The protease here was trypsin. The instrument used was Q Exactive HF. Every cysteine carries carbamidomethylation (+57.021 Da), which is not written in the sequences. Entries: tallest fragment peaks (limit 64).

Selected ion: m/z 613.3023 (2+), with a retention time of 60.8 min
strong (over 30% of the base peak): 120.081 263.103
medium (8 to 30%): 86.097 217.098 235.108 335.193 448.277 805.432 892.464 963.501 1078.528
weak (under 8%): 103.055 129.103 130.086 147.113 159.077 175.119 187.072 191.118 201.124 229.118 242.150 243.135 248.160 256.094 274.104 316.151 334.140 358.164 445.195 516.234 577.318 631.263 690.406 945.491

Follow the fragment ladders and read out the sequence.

With a charge of 2+, the precursor at m/z 613.3023 amounts to 1224.590 Da as a neutral molecule.

y series from the C-terminal end, starting value H2O + H+ (19.018):
y1 147.113: +128.095 = K
y2 248.160: +101.047 = T
y3 335.193: +87.033 = S
y4 448.277: +113.084 = L/I
y5 577.318: +129.041 = E
y6 690.406: +113.088 = L/I
y7 805.432: +115.026 = D
y8 892.464: +87.032 = S
y9 963.501: +71.037 = A
y10 1078.528: +115.027 = D
Remainder from the last y ion to MH+: 147.07 = F

In the b series, reading runs from the N-terminus and begins at a proton (1.007):
b2 263.103: +262.096 = a gap (could be D + F, or M + M, in either order)
b3 334.140: +71.037 = A

FDASDLEISTK matches; calculated mass 1224.587 Da. Telling L from I takes more than these masses.

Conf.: 0.99
Fragment matches: 86.10: L/I immonium | 120.08: F immonium | 129.10: y1-H2O | 130.09: y1-NH3 | 147.11: y1 | 159.08: internal AS | 187.07: internal DA | 201.12: internal IS | 229.12: internal DL | 235.11: a2 | 243.14: internal LE | 248.16: y2 | 256.09: internal DAS-H2O | 263.10: b2 | 274.10: internal DAS | 316.15: internal SDL | 334.14: b3 | 335.19: y3 | 358.16: internal DLE | 445.20: internal SDLE | 448.28: y4 | 577.32: y5 | 690.41: y6 | 805.43: y7 | 892.46: y8 | 945.49: y9-H2O | 963.50: y9 | 1078.53: y10